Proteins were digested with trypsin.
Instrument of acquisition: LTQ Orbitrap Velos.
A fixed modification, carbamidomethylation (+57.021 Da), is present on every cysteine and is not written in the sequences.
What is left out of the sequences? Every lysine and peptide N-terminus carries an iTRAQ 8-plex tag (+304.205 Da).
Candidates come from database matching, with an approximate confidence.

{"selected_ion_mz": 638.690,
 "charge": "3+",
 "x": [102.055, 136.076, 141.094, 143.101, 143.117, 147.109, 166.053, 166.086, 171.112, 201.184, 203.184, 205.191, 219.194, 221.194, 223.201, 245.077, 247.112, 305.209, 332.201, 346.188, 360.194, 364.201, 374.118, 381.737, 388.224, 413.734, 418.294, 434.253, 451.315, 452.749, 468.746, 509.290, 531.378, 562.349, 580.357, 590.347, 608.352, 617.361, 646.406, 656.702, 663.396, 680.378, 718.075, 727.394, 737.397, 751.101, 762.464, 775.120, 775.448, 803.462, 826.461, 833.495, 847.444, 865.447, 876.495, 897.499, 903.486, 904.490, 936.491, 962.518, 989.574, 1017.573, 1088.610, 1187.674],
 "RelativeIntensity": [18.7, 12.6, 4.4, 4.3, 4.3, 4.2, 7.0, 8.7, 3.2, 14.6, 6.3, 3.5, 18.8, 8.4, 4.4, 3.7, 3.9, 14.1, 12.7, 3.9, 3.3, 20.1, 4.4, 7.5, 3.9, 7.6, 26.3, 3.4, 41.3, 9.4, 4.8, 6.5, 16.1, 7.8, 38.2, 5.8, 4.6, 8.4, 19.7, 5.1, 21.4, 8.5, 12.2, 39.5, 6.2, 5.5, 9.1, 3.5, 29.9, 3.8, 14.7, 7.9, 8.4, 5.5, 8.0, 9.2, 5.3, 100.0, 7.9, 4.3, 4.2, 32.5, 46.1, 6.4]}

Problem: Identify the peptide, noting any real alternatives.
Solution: ILDEELAVM[Oxidation]EK
Assignment confidence: 0.99

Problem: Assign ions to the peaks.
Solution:
102.055 → imm. E
143.117 → AV-CO internal
171.112 → AV internal
245.077 → DE internal
247.112 → VM[Oxidation] internal
305.209 → intact tag
332.201 → y3-CH4SO++
364.201 → y3++
374.118 → DEE internal
381.737 → y4-CH4SO++
413.734 → y4++
418.294 → b1
451.315 → y1
531.378 → b2
562.349 → y2-H2O
580.357 → y2
617.361 → parent-CH4SO+++
646.406 → b3
663.396 → y3-CH4SO
727.394 → y3
762.464 → y4-CH4SO
775.448 → b4
826.461 → y4
833.495 → y5-CH4SO
876.495 → a5
897.499 → y5
904.490 → b5
989.574 → a6
1017.573 → b6
1088.610 → b7
1187.674 → b8

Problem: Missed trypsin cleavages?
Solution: Zero.